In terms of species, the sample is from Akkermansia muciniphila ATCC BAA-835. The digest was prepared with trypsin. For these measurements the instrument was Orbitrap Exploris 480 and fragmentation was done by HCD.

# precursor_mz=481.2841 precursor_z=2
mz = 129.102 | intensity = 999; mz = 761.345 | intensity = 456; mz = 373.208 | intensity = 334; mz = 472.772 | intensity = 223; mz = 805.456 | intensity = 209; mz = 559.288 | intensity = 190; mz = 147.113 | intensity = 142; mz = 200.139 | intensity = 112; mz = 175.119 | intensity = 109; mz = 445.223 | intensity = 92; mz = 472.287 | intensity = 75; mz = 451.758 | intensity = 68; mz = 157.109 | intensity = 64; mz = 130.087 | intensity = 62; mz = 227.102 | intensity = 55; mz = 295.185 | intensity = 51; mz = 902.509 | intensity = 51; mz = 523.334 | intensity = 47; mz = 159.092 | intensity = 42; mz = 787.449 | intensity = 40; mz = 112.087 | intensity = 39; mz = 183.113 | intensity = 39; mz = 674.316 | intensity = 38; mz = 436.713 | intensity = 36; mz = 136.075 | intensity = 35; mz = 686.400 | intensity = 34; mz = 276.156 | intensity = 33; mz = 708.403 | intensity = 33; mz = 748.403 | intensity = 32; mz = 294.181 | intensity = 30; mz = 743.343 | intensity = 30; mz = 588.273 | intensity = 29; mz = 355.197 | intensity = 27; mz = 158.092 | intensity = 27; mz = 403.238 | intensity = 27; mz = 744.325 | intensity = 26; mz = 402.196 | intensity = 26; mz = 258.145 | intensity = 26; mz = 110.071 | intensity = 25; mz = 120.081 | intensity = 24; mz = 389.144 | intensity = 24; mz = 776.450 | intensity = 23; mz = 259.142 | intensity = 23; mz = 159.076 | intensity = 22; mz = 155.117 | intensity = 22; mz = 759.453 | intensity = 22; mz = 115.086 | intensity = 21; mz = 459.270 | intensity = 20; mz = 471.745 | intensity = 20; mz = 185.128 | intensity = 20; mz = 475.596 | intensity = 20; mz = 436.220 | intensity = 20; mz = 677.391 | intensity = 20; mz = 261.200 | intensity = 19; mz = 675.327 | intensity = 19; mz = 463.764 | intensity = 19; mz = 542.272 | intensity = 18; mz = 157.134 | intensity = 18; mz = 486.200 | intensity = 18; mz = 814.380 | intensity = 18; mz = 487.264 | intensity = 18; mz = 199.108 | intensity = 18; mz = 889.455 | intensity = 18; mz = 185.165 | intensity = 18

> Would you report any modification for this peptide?
None.

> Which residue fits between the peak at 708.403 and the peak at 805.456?
The gap equals 97.053 and corresponds to proline (P), which has a residue mass of 97.053.

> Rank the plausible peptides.
RPAVVYTR [0.99]

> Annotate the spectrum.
{"112.087": "imm(R-NH3)", "136.075": "imm(Y)", "157.109": "y1-H2O", "158.092": "y1-NH3", "175.119": "y1", "259.142": "y2-NH3", "472.772": "p-NH3²⁺", "523.334": "b5", "686.400": "b6", "708.403": "y6", "759.453": "a7", "787.449": "b7", "805.456": "y7"}
Apparently also in the isolation window: AKSDWPEK, charge 2, m/z 480.74; its peaks: y1 147.113, b2 200.139, y2 276.156, y3 373.208, b4 402.196, y4 559.288, b5 588.273, y5 674.316, y6 761.345